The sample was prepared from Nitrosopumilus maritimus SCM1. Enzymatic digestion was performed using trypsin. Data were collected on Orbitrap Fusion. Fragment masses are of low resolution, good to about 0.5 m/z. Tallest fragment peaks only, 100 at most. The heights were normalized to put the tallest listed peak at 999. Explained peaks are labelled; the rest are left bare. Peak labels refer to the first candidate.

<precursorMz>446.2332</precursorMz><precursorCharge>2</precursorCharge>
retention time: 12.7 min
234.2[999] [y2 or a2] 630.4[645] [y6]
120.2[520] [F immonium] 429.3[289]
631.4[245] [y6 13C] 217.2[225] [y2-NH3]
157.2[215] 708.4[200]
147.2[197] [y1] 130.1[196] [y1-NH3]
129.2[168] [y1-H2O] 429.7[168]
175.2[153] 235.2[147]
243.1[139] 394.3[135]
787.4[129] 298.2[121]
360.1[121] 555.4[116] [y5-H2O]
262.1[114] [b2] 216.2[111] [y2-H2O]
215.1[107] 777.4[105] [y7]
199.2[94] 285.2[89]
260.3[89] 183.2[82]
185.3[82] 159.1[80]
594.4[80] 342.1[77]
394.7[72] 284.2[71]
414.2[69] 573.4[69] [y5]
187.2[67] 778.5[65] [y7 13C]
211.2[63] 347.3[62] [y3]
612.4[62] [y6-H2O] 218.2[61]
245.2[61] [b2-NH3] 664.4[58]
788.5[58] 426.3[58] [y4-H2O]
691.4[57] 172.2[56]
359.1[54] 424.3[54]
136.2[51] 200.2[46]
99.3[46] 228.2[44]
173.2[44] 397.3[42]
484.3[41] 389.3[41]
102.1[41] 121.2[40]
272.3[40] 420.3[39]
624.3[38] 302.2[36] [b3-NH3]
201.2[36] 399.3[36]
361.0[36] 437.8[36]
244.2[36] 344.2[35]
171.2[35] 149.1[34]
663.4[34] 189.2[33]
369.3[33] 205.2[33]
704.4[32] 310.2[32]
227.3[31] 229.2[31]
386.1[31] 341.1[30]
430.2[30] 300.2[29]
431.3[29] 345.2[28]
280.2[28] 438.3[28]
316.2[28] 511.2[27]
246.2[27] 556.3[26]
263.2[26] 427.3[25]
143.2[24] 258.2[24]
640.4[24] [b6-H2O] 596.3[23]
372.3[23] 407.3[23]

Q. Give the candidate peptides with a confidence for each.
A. NFGEPLSK
Match confidence: 99%

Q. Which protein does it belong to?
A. Methionine--tRNA ligase (metG, A9A2E8), residues 193 to 200.

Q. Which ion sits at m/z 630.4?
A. m/z 630.4 represents y6, namely the last 6 residues (GEPLSK), charge 1+.